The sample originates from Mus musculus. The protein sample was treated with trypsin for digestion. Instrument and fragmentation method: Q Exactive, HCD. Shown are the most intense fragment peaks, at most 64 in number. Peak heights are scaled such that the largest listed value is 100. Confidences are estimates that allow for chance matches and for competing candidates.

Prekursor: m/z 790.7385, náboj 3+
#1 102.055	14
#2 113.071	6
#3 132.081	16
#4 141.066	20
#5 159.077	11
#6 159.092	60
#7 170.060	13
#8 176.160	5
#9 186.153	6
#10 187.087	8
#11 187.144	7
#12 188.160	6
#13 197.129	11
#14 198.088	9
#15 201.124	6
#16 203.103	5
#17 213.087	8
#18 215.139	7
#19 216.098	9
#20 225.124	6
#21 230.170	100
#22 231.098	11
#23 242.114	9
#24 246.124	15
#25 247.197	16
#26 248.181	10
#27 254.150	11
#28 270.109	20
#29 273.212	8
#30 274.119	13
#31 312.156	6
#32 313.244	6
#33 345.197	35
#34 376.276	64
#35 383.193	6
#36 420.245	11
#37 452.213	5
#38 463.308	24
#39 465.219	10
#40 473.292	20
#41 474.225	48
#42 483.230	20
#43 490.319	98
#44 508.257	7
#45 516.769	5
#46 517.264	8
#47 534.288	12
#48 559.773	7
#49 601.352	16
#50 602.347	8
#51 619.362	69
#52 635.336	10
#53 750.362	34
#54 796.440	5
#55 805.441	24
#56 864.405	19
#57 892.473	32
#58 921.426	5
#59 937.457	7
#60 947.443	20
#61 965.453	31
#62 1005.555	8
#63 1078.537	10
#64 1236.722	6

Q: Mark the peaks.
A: 376.276 y1 +K(tmt) | 490.319 y2 +N | 619.362 y3 +E | 805.441 y4 +W | 892.473 y5 +S | 1005.555 y6 +I | 420.245 b1 +(tmt)-W(kyn) | 534.288 b2 +N | 635.336 b3 +T | 750.362 b4 +D | 864.405 b5 +N | 965.453 b6 +T | 1078.537 b7 +L | 473.292 y2-NH3 | 601.352 y3-H2O | 517.264 b2-NH3 | 947.443 b6-H2O | 937.457 a6 | 141.066 int GT-H2O | 159.077 int GT | 187.144 int TL-CO | 197.129 int TL-H2O | 198.088 int NT-H2O | 201.124 int IS | 203.103 int TE-CO | 213.087 int TE-H2O | 215.139 int TL | 216.098 int NT | 231.098 int TE | 246.124 int SW-CO | 274.119 int SW | 102.055 imm. E | 159.092 imm. W | 230.170 tag ion

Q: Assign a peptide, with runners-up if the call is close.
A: (tmt)-W(kyn)NTDNTLGTEISWENK(tmt)
Confidence: 90%
Other candidates: none found

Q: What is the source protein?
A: Non-selective voltage-gated ion channel VDAC3 (Vdac3, Q60931), residues 75 to 90.

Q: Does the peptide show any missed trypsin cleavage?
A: There are none.

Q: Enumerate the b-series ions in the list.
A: b1, b2, b3, b4, b5, b6 and b7.

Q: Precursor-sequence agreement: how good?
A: The calculated value is m/z 790.7374, and the resulting error is +1.3 ppm.